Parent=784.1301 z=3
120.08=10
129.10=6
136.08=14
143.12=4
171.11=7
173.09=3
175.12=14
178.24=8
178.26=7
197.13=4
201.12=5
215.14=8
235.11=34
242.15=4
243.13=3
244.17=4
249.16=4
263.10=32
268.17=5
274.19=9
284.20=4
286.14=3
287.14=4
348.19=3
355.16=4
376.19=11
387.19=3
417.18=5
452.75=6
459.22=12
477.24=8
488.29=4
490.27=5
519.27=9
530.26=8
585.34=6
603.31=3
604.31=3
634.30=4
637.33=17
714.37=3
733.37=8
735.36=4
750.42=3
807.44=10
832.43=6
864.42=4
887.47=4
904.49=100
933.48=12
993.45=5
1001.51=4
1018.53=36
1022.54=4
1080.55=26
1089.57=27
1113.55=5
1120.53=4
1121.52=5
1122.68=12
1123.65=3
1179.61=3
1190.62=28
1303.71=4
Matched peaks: 585.34 is y7, 714.37 is y8, 171.11 is b2, 284.20 is b3, 129.10 is y1-H2O, 143.12 is a2, 136.08 is immonium Y
Putative IDs:
1. VAIYLADILQKPVLVEGPAGVGK | uncertain, 60%
Likely also present: DFLTANPGIFSEVR, 2+, precursor 783.40. Ions: 175.12 is y1, 263.10 is b2, 274.19 is y2, 376.19 is b3, 477.24 is b4, 490.27 is y4, 637.33 is y5, 807.44 is y7, 904.49 is y8, 1018.53 is y9, 1089.57 is y10, 1190.62 is y11, 1303.71 is y12

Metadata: The biological material was derived from Moorella thermoacetica ATCC 39073. Experimental condition: strain: ATCC 39073. Proteolysis was carried out with trypsin. Spectra were acquired by HCD fragmentation; the instrument was Orbitrap Fusion Lumos.